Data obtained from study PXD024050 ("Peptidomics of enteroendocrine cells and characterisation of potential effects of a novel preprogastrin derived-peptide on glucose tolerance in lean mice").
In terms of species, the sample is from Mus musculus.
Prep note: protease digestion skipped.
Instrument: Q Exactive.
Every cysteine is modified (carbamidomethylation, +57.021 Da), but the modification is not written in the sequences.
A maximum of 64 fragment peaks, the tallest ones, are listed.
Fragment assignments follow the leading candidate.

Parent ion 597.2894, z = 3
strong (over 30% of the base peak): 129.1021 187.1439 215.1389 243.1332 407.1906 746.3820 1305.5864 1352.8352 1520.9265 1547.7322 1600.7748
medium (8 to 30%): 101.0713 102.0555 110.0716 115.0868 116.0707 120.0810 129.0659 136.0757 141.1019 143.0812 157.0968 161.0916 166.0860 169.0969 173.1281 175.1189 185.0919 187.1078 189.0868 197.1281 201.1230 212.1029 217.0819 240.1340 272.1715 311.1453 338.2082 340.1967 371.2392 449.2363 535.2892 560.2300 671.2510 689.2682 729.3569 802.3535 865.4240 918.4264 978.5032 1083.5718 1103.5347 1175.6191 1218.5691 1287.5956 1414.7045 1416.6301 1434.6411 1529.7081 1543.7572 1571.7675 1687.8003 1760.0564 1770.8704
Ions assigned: 166.0860 y1 +F | 407.1906 y4 +PSG | 535.2892 y5 +K | 746.3820 y7 +PN | 918.4264 y9 +GD | 1103.5347 y11 +GK | 1218.5691 y12 +D | 1305.5864 y13 +S | 1434.6411 y14 +E | 1547.7322 y15 +L | 243.1332 b2 +EI | 729.3569 y7-NH3 | 1287.5956 y13-H2O | 1416.6301 y14-H2O | 1529.7081 y15-H2O | 338.2082 b3-H2O | 102.0555 a1 | 215.1389 a2 | 157.0968 internal PS-CO | 185.0919 internal PS | 189.0868 internal ES-CO | 212.1029 internal PN | 217.0819 internal ES | 340.1967 internal PNK | 120.0810 Imm-F
Peptide call: EILESDGKGDPNKPSGF - firm, 99%
Modified residues: none
Monoisotopic mass: 1788.8530 Da
Matched intensity: 46%
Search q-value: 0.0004
Protein: PDZ and LIM domain protein 1 (Pdlim1, O70400)
Taxon: Mus musculus
Neutral mass: 1788.846 Da
Order taken from the database: E1-I2, G7-K8, G9-D10, P11-N12, P14-G16